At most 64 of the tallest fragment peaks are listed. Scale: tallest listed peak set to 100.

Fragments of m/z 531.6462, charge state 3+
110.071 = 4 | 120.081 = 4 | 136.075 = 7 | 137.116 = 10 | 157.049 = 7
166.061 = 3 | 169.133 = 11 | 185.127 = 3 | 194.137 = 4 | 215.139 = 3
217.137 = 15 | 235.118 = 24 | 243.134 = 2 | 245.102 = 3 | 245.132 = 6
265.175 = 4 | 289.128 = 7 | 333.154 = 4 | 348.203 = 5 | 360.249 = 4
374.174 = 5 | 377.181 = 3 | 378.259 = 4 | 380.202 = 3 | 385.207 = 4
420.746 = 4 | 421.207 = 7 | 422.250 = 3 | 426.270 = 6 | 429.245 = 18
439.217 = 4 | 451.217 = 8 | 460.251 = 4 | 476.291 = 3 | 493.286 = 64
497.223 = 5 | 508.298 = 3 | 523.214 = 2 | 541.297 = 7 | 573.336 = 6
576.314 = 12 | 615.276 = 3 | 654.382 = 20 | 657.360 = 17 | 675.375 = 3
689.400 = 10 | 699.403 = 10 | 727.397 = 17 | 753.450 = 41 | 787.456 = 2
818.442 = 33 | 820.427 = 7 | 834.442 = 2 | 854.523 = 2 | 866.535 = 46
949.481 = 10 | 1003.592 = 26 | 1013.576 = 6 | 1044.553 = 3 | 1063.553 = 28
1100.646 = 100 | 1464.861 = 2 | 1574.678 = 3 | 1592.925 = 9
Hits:
#1 AGK(+8)LDPHLVLDQLR(+10) [99%]
Monoisotopic mass: 1591.9165 Da; Explained intensity: 58%; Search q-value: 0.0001; Stretches of unproven order: A1-G2, Q12-L13
Ions assigned: 110.071 immonium H; 185.127 y(1); 194.137 int. GK(+8); 235.118 int. PH; 265.175 b(3); 348.203 int. PHL; 360.249 b(4)-18; 378.259 b(4); 420.746 b(8)(2+); 422.250 int. GK(+8)LD; 426.270 y(3); 493.286 b(5); 541.297 y(4); 654.382 y(5); 675.375 int. PHLVLD; 699.403 a(7); 727.397 b(7); 753.450 y(6); 866.535 y(7); 1003.592 y(8); 1100.646 y(9); 1464.861 y(12); 1592.925 p

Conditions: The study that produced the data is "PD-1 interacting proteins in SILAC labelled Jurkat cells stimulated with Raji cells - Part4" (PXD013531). Sample source (organism): Homo sapiens. The sample: strain: Jurkat T cells with heavy-labelled Raji B cells; material: PD-1-OST affinity-purified complexes from cell lysate; extract: Strep-Tactin affinity purification. Proteins were cut into peptides with trypsin. Mass spectrometer used: Orbitrap Fusion Lumos. Fragment peaks have been charge-reduced to 1+ wherever their charge could be determined.